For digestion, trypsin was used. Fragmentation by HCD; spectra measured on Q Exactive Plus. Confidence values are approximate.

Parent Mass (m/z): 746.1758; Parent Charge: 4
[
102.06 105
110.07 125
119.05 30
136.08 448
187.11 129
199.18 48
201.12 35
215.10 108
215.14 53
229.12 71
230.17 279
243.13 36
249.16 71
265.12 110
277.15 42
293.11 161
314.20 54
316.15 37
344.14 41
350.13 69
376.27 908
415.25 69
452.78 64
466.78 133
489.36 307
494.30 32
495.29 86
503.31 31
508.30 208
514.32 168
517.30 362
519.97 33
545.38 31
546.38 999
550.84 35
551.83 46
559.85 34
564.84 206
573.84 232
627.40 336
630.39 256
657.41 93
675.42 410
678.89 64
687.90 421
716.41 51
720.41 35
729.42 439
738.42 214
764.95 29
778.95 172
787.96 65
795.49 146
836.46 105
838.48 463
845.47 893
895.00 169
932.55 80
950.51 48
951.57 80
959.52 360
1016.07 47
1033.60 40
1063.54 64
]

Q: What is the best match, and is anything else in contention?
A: [+229.1629]-GQVLPAHTLLN[+0.9840]TVDVELIYEGIK[+229.1629]
Reliability: 99%

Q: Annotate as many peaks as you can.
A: y1 = 376.27 | y2 = 489.36 | y3 = 546.38 | y4 = 675.42 | y5 = 838.48 | y6 = 951.57 | b2 = 415.25 | b3 = 514.32 | b4 = 627.40 | b6 = 795.49 | b7 = 932.55 | b7(2+) = 466.78 | b8 = 1033.60 | b8(2+) = 517.30 | b9(2+) = 573.84 | b10(2+) = 630.39 | b11(2+) = 687.90 | b12(2+) = 738.42 | b13(2+) = 787.96 | b14(2+) = 845.47 | b15(2+) = 895.00 | b16(2+) = 959.52 | b17(2+) = 1016.07 | y4-H2O = 657.41 | b8-H2O(2+) = 508.30 | b9-H2O(2+) = 564.84 | b11-H2O(2+) = 678.89 | b12-H2O(2+) = 729.42 | b13-H2O(2+) = 778.95 | b14-H2O(2+) = 836.46 | b16-H2O(2+) = 950.51 | int(VD-CO) = 187.11 | int(TV) = 201.12 | int(VD) = 215.10 | int(TL) = 215.14 | int(LN[+0.9840]) = 229.12 | int(EL) = 243.13 | int(IY-CO) = 249.16 | int(YE-CO) = 265.12 | int(IY) = 277.15 | int(YE) = 293.11 | int(N[+0.9840]TV) = 316.15 | int(DVE) = 344.14 | int(YEG) = 350.13 | immonium E = 102.06 | immonium H = 110.07 | immonium Y = 136.08 | whole tag = 230.17

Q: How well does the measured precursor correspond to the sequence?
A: Against the calculated m/z of 746.1795, the error is -5.0 ppm.

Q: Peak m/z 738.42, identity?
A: m/z 738.42 corresponds to b12(2+), i.e. the first 12 residues (GQVLPAHTLLNT), charge 2+.